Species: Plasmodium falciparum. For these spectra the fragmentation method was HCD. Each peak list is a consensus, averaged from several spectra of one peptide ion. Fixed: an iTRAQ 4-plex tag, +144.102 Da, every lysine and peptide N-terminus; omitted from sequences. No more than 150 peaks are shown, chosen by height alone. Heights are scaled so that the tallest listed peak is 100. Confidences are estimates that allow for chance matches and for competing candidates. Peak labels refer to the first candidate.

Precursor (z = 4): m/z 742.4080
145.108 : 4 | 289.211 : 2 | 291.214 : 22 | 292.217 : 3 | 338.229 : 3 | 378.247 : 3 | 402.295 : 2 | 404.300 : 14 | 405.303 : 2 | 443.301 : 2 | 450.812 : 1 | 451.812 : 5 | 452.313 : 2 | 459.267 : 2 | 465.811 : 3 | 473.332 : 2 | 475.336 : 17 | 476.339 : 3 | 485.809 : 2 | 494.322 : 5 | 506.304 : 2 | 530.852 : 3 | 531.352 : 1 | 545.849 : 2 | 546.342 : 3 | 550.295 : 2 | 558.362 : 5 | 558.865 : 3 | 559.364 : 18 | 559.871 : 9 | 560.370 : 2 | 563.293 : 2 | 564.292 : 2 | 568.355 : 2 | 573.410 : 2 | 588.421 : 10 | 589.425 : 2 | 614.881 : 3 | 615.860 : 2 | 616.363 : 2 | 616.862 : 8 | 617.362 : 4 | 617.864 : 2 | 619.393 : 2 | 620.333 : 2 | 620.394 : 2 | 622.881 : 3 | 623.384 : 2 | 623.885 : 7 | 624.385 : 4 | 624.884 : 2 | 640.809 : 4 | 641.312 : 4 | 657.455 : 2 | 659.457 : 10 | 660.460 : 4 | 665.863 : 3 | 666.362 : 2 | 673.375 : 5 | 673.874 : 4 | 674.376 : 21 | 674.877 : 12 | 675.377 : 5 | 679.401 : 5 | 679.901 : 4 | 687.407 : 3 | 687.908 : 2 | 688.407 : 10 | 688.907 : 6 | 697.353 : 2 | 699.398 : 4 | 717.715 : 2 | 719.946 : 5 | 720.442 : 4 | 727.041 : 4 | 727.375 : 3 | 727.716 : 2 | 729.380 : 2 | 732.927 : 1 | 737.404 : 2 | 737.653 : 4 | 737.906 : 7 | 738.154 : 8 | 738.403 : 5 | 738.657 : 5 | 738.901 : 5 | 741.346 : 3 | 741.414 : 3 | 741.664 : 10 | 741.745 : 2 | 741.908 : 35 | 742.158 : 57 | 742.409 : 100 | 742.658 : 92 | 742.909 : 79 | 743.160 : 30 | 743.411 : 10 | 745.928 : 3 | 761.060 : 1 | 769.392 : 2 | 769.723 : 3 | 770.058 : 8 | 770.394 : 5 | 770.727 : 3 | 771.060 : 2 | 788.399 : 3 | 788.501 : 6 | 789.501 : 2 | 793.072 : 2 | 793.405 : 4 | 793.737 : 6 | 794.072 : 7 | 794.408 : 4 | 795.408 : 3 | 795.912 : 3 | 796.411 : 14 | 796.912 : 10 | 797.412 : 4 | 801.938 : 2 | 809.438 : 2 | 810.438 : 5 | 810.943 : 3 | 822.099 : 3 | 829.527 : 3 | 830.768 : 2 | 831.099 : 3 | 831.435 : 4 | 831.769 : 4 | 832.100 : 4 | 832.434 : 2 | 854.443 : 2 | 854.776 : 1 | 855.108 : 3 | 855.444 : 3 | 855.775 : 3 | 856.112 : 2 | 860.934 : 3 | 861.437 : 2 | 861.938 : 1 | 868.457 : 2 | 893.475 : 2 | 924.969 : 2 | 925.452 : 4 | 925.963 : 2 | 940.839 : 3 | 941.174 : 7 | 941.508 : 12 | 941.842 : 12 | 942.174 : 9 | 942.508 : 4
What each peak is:
| m/z | ion |
|---|---|
| 145.108 | whole tag |
| 291.214 | y1 |
| 292.217 | y1 isotope |
| 404.300 | y2 |
| 405.303 | y2 isotope |
| 459.267 | y10^3 |
| 465.811 | b5^2 |
| 475.336 | y3 |
| 476.339 | y3 isotope |
| 485.809 | b6-NH3^2 |
| 494.322 | b6^2 |
| 530.852 | y7^2 |
| 531.352 | y7^2 isotope |
| 559.364 | y8^2 |
| 559.871 | y8^2 isotope |
| 560.370 | y8^2 2nd isotope |
| 573.410 | b2 |
| 588.421 | y4 |
| 589.425 | y4 isotope |
| 614.881 | y9-H2O^2 |
| 616.862 | b8^2 |
| 617.362 | b8^2 isotope |
| 617.864 | b8^2 2nd isotope |
| 623.885 | y9^2 |
| 624.385 | y9^2 isotope |
| 624.884 | y9^2 2nd isotope |
| 659.457 | y5 |
| 660.460 | y5 isotope |
| 665.863 | b9-NH3^2 |
| 666.362 | b9-NH3^2 isotope |
| 674.376 | b9^2 |
| 674.877 | b9^2 isotope |
| 675.377 | b9^2 2nd isotope |
| 679.401 | y10-H2O^2 |
| 679.901 | y10-H2O^2 isotope |
| 688.407 | y10^2 |
| 688.907 | y10^2 isotope |
| 727.041 | b15^3 |
| 727.375 | b15^3 isotope |
| 727.716 | b15^3 2nd isotope |
| 737.404 | y11-NH3^2 |
| 737.906 | prec-H2O^4 |
| 738.154 | prec-NH3^4 |
| 738.403 | prec-NH3^4 isotope |
| 738.657 | prec-NH3^4 2nd isotope |
| 738.901 | prec-NH3^4 3rd isotope |
| 742.409 | prec^4 |
| 742.658 | prec^4 isotope |
| 742.909 | prec^4 2nd isotope |
| 743.160 | prec^4 3rd isotope |
| 770.058 | b16^3 |
| 770.394 | b16^3 isotope |
| 770.727 | b16^3 2nd isotope |
| 771.060 | b16^3 3rd isotope |
| 788.501 | y6 |
| 789.501 | y6 isotope |
| 796.411 | b11^2 |
| 796.912 | b11^2 isotope |
| 797.412 | b11^2 2nd isotope |
| 810.438 | y12^2 |
| 810.943 | y12^2 isotope |
| 855.108 | b19^3 |
| 855.444 | b19^3 isotope |
| 855.775 | b19^3 2nd isotope |
| 856.112 | b19^3 3rd isotope |
| 860.934 | b12^2 |
| 861.437 | b12^2 isotope |
| 861.938 | b12^2 2nd isotope |
| 924.969 | y14^2 |
| 925.452 | b13^2 |
| 925.963 | b13^2 isotope |
Assignment: KRFPLGMNDEDEEGKEALAIK
Confidence in the match: firm, 99%
Chemical formula: C119[13C]12H216N32[15N]4O39S
Intensity explained: 66%
Backbone bonds with an ion: 16 of 20
Stretches of unproven order: K1-R2, F3-L5, E10-D11